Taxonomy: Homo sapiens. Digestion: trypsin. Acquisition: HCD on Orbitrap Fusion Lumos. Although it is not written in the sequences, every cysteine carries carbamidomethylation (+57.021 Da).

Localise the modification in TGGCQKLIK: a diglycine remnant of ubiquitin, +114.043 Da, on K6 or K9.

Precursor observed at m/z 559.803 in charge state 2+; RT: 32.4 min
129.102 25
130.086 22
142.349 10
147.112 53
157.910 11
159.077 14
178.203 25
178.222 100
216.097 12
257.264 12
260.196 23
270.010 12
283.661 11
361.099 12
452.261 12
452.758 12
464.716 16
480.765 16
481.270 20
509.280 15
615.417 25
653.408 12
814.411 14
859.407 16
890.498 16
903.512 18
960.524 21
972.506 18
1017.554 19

What is seen for y_1+ at 147.112, y_2+ at 260.196 and b_8+ at 972.506 fits K6 and does not fit K9. The site is K6, and the peptide is written TGGCQK[+114.0429]LIK.

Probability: 99%
Assignments: y_1-H2O+ 129.10, y_1-NH3+ 130.09, y_1+ 147.11, b_2+ 159.08, b_3+ 216.10, y_2+ 260.20, y_6++ 452.26, y_7++ 480.77, y_8++ 509.28, y_4+ 615.42, b_7+ 859.41, y_6+ 903.51, y_7+ 960.52, b_8+ 972.51, y_8+ 1017.55